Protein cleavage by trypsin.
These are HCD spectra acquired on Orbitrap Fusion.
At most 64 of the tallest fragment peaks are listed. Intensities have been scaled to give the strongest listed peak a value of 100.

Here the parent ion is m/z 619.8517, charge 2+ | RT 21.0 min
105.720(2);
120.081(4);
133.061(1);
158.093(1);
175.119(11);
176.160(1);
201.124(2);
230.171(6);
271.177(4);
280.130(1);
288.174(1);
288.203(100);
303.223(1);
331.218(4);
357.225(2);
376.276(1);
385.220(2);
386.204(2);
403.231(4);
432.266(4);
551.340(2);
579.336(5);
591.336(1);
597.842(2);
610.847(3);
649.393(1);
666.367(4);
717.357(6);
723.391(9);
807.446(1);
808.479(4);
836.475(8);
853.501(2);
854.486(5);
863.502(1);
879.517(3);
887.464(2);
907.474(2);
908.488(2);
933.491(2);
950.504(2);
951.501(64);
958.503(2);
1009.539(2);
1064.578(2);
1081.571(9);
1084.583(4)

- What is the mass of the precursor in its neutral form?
  By the relation M = (m/z − 1.00728) × 2, M is 1237.689 Da.

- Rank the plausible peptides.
  (tmt)-TTFSGLN(deam)IR [99%]

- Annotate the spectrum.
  {"imm(F)": 120.08, "y1-NH3": 158.09, "y1": 175.12, "intact tag": 230.17, "y2-NH3": 271.18, "y2": 288.20, "a1": 303.22, "b1": 331.22, "y3-H2O": 385.22, "y3-NH3": 386.20, "y3": 403.23, "b2": 432.27, "a3": 551.34, "b3": 579.34, "p-H2O 2+": 610.85, "b4": 666.37, "b5": 723.39, "a6": 808.48, "b6": 836.48, "y8": 908.49, "b7-H2O": 933.49, "b7": 951.50, "b8": 1064.58}